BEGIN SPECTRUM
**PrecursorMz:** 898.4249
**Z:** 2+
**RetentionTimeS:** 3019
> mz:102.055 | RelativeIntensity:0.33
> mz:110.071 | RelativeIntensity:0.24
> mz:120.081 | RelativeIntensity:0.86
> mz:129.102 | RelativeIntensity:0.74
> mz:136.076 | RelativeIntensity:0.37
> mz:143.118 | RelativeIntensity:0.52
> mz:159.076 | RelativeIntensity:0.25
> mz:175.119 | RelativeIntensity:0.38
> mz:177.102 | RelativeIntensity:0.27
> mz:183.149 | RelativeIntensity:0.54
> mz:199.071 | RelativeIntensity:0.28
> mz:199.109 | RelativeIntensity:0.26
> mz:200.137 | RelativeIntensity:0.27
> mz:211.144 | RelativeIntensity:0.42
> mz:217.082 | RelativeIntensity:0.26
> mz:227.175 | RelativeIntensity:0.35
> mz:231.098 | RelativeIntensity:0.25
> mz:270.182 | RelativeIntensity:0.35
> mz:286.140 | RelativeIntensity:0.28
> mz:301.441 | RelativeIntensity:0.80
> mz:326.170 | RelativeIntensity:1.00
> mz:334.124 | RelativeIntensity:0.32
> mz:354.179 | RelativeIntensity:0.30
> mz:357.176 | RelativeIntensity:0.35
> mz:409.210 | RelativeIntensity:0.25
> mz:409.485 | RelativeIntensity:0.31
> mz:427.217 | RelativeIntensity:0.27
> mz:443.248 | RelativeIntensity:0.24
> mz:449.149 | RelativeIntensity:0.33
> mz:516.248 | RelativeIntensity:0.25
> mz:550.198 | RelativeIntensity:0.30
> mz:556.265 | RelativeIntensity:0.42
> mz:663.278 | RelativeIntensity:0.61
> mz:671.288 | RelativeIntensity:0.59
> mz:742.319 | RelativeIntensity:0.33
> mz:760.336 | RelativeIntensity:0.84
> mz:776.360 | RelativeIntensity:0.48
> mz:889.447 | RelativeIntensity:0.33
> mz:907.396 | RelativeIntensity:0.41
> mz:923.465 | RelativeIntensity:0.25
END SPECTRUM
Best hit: ILTDWM[Oxidation]IFPLDTEDA (95%)
Modifications: oxidation on M6
Matched intensity: 48%
Observed mass: 1794.835 Da
Stretches of unproven order: T3-D4, W5-M6, D11-T12, E13-A15
Peak labels:
- 334.124: y3 +EDA
- 550.198: y5 +DT
- 663.278: y6 +L
- 760.336: y7 +P
- 907.396: y8 +F
- 227.175: b2 +IL
- 443.248: b4 +TD
- 776.360: b6 +WM[Oxidation]
- 889.447: b7 +I
- 742.319: y7-H2O
- 326.170: PLD internal
- 427.217: PLDT internal
- 449.149: DWM[Oxidation] internal
- 516.248: LTDW internal
- 671.288: PLDTED internal
- 102.055: imm. E
- 120.081: imm. F

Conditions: The sample comes from Equus caballus. The sample: material: embryo (conceptus). For digestion, trypsin was used. How were the spectra acquired? On Q Exactive HF, using HCD.